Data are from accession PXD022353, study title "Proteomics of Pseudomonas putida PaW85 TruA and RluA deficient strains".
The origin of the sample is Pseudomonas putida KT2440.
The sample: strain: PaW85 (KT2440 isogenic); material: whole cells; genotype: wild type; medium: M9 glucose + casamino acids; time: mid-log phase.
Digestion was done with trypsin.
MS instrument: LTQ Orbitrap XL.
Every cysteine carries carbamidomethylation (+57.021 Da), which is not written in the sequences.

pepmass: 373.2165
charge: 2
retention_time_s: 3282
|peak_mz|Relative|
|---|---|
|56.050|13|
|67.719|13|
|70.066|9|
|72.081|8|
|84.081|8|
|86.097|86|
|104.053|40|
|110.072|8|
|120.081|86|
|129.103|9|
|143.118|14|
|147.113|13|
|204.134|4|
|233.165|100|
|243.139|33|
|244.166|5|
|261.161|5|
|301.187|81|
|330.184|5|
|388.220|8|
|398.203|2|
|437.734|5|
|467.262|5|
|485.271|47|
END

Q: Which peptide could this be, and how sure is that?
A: FIPSPGK 0.99

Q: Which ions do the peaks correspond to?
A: 70.066 immonium P; 84.081 immonium K-NH3; 86.097 immonium L/I; 120.081 immonium F; 129.103 y1-H2O; 147.113 y1; 204.134 y2; 233.165 a2; 243.139 y5++; 261.161 b2; 301.187 y3; 388.220 y4; 467.262 y5-H2O; 485.271 y5

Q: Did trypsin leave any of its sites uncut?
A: None present.

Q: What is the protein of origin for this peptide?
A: Biotin carboxylase (accC, Q88QD6), residues 350 to 356.

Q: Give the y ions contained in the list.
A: y1, y2, y3, y4 and y5.

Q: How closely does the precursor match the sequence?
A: By calculation the m/z is 373.2158, which means an error of +1.9 ppm.